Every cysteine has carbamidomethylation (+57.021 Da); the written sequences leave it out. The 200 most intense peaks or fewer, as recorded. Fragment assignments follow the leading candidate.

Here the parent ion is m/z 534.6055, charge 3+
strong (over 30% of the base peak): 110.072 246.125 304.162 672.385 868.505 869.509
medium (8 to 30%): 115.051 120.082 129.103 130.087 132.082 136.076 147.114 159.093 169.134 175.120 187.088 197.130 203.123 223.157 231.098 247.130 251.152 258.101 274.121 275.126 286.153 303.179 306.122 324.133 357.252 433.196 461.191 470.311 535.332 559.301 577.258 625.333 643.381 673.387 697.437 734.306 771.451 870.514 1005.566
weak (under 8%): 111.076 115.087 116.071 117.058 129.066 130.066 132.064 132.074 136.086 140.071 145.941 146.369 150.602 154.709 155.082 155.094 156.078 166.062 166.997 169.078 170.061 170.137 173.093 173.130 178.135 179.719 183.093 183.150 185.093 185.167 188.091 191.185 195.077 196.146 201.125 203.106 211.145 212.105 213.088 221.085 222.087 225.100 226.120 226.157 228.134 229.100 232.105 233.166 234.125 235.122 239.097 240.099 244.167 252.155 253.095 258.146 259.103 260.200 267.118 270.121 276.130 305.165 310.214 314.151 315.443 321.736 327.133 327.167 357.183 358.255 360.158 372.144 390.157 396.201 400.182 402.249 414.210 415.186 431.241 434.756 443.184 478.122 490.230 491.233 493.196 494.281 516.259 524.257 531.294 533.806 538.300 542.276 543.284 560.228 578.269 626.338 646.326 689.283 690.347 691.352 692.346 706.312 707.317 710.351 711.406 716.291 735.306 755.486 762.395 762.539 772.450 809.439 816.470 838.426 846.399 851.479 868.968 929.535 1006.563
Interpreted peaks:
  110.072 imm H
  111.076 imm H 13C
  159.093 imm W
  175.120 y1
  246.125 a2
  247.130 a2 13C
  274.121 b2
  286.153 y2-NH3
  303.179 y2
  310.214 internal-PVL
  324.133 internal-ADH
  390.157 internal-DHH
  414.210 y3-NH3
  431.241 y3
  434.756 y7^2
  461.191 internal-ADHH
  542.276 y4-NH3
  543.284 y4-NH3 13C
  559.301 y4
  672.385 y5
  673.387 y5 13C
  706.312 a6
  707.317 a6 13C
  716.291 b6-H2O
  734.306 b6
  735.306 b6 13C
  771.451 y6
  772.450 y6 13C
  851.479 y7-NH3
  868.505 y7
  869.509 y7 13C
  870.514 y7 13C2
  1005.566 y8
  1006.563 y8 13C
Matches:
* SWADHHPVLQQQR - very high
Modified residues: none
Calculated mass: 1600.7859 Da
Mass error: +5.5 ppm
Bonds covered: 9 of 12
Protein match: Polyunsaturated fatty acid lipoxygenase ALOX15B (ALOX15B, O15296)
Protein positions: 126-138
Organism: Homo sapiens
Order taken from the database: S1-W2, A3-H5

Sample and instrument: Sample: Homo sapiens. The experiment used HCD for fragmentation.